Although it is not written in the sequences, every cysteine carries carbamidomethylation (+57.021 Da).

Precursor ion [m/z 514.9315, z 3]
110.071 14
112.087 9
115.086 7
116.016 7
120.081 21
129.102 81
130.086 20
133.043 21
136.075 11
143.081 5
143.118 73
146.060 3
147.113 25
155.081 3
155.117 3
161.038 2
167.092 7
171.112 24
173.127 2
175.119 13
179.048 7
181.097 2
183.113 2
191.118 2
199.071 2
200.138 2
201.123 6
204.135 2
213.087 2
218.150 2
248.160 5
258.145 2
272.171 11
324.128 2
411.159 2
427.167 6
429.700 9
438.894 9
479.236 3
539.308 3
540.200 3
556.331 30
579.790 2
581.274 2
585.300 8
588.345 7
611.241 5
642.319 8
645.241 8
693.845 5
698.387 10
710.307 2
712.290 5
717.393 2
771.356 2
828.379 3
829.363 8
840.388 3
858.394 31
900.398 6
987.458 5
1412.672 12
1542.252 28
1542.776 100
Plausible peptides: {"IDREALCEQRPR": 0.90}
Monoisotopic mass: 1541.7733 Da; Mass error: -0.4 ppm; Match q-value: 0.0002; Protein: Protocadherin alpha-C2 (PCDHAC2, Q9Y5I4); Residues: 105-116; Measured neutral mass: 1541.773 Da
Ions assigned: {"112.087": "imm. R-NH3", "133.043": "imm. C(cam)", "175.119": "y1", "201.123": "a2", "272.171": "y2", "438.894": "y10+++", "539.308": "y4-NH3", "556.331": "y4", "579.790": "y9++", "585.300": "b5", "698.387": "b6", "828.379": "y6-NH3", "987.458": "b8", "1412.672": "y11-NH3", "1542.776": "precursor"}

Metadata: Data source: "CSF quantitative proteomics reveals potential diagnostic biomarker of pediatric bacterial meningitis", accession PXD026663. The sample was prepared from Homo sapiens. The sample: material: cerebrospinal fluid. Cleavage enzyme: trypsin. Source instrument: Q Exactive. The software merged each recognised isotope cluster into one peak at charge 1.